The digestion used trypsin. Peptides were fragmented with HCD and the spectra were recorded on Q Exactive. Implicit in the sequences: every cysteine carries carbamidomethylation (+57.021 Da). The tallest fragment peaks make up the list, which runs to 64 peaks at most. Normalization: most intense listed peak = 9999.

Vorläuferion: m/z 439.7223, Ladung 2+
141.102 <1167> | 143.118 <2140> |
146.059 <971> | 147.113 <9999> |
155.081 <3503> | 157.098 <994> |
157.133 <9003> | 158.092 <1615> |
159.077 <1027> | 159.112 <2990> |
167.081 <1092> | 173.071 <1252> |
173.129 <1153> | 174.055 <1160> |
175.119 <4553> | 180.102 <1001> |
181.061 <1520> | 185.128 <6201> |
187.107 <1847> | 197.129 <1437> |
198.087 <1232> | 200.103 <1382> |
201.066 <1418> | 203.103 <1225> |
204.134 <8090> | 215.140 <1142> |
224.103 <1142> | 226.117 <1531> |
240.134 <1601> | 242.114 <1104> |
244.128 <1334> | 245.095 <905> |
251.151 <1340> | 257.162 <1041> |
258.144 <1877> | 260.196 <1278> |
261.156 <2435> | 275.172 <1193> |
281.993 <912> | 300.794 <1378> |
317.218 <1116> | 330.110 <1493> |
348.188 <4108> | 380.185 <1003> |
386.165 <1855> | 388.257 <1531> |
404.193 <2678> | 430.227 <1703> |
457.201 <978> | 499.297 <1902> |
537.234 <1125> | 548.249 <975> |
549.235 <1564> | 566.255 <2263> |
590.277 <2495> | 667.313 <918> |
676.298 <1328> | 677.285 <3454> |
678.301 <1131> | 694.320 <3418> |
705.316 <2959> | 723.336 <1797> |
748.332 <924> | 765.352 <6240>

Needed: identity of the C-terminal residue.
Lysine (K)

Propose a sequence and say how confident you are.
* LAQW[Dioxidation]SNK (prob. 0.90)

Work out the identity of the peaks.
[(147.113, "y1"), (157.133, "a2"), (185.128, "b2"), (244.128, "y2-NH3"), (261.156, "y2"), (348.188, "y3"), (548.249, "y4-H2O"), (549.235, "y4-NH3"), (566.255, "y4"), (676.298, "y5-H2O"), (677.285, "y5-NH3"), (694.320, "y5"), (748.332, "y6-NH3"), (765.352, "y6")]

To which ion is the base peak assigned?
Ion y1 is the peak at m/z 147.113: the last residue (K), charge 1+.

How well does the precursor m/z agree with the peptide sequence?
+0.8 ppm, based on a calculated m/z of 439.7220.

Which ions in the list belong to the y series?
y1, y2, y3, y4, y5 and y6.

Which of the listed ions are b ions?
b2.